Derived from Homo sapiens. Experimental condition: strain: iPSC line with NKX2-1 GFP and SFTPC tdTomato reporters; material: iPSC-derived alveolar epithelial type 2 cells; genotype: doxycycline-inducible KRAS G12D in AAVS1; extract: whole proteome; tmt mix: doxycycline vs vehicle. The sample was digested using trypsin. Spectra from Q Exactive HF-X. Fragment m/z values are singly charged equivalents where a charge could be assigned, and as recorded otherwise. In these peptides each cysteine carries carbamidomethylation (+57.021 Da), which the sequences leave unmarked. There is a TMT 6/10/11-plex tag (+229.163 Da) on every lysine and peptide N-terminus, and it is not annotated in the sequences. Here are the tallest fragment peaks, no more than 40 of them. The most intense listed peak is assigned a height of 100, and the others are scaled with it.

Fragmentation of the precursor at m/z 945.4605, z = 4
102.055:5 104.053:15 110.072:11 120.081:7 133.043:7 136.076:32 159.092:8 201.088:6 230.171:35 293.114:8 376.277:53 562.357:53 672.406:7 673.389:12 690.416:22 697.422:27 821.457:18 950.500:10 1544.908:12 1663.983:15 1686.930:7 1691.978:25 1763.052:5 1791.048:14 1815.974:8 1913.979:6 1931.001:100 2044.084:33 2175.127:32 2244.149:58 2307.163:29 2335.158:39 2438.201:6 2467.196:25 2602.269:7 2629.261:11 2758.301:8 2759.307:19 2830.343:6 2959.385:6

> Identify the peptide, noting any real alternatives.
  RVPDITECKEEDIMCMYEAEMQWK (prob. 0.99)

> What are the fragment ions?
102.055: immonium E; 104.053: immonium M; 133.043: immonium C(cam); 136.076: immonium Y; 159.092: immonium W; 201.088: int EA; 230.171: intact tag; 293.114: int YE; 376.277: y1; 562.357: y2; 672.406: y3-H2O; 673.389: y3-NH3; 690.416: y3; 697.422: b4; 821.457: y4; 950.500: y5; 1686.930: b10; 1815.974: b11; 1913.979: b12-NH3; 1931.001: b12; 2044.084: b13; 2175.127: b14; 2307.163: a15; 2335.158: b15; 2629.261: b17; 2758.301: b18; 2759.307: b18 M+1

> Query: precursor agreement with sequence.
theoretical_mz=945.4611; error=-0.6 ppm.